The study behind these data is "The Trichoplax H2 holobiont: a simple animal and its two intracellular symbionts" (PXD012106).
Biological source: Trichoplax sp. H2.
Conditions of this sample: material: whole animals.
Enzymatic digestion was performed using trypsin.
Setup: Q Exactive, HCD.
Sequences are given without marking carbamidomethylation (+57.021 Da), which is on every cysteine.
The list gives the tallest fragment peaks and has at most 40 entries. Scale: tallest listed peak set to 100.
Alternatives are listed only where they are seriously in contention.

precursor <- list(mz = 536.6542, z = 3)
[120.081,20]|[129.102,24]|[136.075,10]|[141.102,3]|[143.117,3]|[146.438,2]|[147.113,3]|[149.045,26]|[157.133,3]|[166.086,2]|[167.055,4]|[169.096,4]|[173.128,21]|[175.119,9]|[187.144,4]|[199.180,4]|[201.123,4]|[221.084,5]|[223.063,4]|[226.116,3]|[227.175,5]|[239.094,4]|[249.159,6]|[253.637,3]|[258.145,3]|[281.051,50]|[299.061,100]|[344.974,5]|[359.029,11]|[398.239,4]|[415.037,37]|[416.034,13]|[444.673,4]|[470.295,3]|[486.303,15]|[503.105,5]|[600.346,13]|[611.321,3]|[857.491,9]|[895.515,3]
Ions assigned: 175.119: y1 +R, 486.303: y4 +PLT, 600.346: y5 +N, 857.491: y8 +SGI, 470.295: b4, 895.515: b9
Shortlist: {"IKDLIPASGINPLTR": "90%"}
Chemical formula: C72H126N20O21 | Calculated monoisotopic mass: 1606.9406 Da | Precursor error: +0.1 ppm | Bonds covered: 6 of 14 | Order taken from the database: I1-L4, I5-A7, S8-G9, P12-T14